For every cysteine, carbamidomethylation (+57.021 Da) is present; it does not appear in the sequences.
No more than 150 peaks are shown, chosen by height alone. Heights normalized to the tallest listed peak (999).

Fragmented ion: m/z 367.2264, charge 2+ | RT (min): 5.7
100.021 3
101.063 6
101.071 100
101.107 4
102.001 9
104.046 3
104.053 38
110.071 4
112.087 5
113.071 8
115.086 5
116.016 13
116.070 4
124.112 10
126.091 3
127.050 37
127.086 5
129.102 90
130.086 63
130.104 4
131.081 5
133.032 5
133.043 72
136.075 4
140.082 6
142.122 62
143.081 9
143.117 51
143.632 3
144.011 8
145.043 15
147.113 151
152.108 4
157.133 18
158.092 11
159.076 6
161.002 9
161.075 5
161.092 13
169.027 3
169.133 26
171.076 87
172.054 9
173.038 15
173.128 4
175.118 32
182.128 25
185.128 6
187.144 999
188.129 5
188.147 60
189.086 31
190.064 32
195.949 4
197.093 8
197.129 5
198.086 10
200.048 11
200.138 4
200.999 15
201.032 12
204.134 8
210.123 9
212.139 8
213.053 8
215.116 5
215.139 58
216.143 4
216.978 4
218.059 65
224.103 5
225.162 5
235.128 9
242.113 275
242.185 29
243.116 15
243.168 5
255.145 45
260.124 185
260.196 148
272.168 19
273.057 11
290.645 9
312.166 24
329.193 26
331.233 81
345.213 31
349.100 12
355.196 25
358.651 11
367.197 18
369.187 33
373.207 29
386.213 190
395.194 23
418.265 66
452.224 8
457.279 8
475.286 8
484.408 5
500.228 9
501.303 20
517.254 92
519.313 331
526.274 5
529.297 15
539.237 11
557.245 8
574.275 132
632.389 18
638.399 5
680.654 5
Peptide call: TITSALK (prob. 65%); else TLTSALK (prob. 35%)
These differ only by I and L, which have the same mass.
Annotated peaks for the leading candidate:
187.14 a2
519.31 y5
242.11 int TSA-H2O
260.12 int TSA
147.11 y1
260.20 y2
129.10 y1-H2O
171.08 int TS-H2O
331.23 y3
418.27 y4
130.09 y1-NH3
188.15 a2 13C
215.14 b2
189.09 int TS
242.19 y2-H2O
373.21 int ITSA
501.30 y5-H2O
157.13 int AL-CO
243.12 int TSA-H2O 13C
161.09 int TS-CO
185.13 int AL
159.08 int SA
131.08 int SA-CO
197.13 b2-H2O
243.17 y2-NH3
101.11 imm(K)
216.14 b2 13C
130.10 y1-H2O 13C

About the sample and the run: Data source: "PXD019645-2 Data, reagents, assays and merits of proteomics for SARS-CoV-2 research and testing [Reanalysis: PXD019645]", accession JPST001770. Proteolytic enzyme: trypsin. Instrument of acquisition: Orbitrap Fusion Lumos.